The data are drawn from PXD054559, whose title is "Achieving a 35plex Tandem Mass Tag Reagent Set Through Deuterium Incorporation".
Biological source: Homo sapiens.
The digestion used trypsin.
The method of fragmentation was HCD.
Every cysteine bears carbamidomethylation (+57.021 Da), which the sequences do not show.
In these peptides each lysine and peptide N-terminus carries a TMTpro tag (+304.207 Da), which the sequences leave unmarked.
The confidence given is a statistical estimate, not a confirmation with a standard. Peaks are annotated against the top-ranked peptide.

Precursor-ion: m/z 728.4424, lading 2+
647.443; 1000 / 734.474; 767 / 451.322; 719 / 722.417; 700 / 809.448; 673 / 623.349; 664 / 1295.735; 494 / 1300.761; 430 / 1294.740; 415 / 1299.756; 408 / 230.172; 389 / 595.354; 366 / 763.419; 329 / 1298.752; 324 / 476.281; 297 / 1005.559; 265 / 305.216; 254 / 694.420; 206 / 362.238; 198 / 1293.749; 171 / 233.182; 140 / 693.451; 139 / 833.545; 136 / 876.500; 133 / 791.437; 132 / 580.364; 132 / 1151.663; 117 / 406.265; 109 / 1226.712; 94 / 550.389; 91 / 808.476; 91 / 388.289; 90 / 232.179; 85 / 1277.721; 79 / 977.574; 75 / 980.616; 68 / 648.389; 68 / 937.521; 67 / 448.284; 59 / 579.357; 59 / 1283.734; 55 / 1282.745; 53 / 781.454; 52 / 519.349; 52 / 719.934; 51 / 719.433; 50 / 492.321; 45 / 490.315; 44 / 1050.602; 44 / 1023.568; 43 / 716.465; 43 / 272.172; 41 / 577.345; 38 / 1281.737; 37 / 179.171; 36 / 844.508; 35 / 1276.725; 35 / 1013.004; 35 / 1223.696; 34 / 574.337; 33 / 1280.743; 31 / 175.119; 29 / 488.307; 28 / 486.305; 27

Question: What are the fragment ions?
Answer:
451.322 y1
550.389 y2
647.443 y3
734.474 y4
833.545 y5
980.616 y6
362.238 b1
476.281 b2
623.349 b3
722.417 b4
809.448 b5
716.465 y4-18
791.437 b5-18
448.284 a2
595.354 a3
694.420 a4
781.454 a5
719.934 prec-17(2+)
305.216 intact tag

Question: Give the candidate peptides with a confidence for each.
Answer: GNFVSPVK
Certainty: 99%
Lower-ranked matches: nothing close

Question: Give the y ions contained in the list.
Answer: y1, y2, y3, y4, y5 and y6.

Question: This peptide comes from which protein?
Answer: Pro-cathepsin H (CTSH, P09668), residues 126 to 133.

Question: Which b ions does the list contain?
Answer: b1, b2, b3, b4 and b5.